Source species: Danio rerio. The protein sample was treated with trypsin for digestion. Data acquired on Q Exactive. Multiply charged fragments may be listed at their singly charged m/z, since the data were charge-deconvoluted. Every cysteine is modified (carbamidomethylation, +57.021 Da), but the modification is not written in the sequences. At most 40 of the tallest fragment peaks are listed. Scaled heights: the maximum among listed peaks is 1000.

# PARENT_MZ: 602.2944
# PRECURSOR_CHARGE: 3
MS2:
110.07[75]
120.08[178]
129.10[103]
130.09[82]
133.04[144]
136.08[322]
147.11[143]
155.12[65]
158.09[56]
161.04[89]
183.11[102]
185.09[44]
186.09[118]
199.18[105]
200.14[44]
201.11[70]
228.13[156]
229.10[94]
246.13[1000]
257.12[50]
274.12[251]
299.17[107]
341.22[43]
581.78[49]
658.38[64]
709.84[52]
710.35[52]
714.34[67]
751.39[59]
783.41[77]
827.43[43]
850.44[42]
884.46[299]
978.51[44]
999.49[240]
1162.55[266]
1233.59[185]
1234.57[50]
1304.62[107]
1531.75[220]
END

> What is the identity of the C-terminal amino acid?
K (lysine).

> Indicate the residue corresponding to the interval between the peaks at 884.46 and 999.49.
The gap equals 115.03 and corresponds to aspartate (D), which has a residue mass of 115.03.

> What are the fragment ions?
120.08 -> imm. F; 129.10 -> y1-H2O+; 130.09 -> y1-NH3+; 133.04 -> a1+; 136.08 -> imm. Y; 147.11 -> y1+; 158.09 -> NA-CO internal; 186.09 -> NA internal; 200.14 -> LN-CO internal; 228.13 -> LN internal; 246.13 -> a2+; 257.12 -> NAA internal; 274.12 -> b2+; 299.17 -> LNA internal; 341.22 -> ILN internal; 581.78 -> y9++; 709.84 -> y12++; 783.41 -> y6+; 884.46 -> y7+; 999.49 -> y8+; 1162.55 -> y9+; 1233.59 -> y10+; 1304.62 -> y11+; 1531.75 -> y13+

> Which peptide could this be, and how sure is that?
1. CILNAAYDTGFRFEK, 99%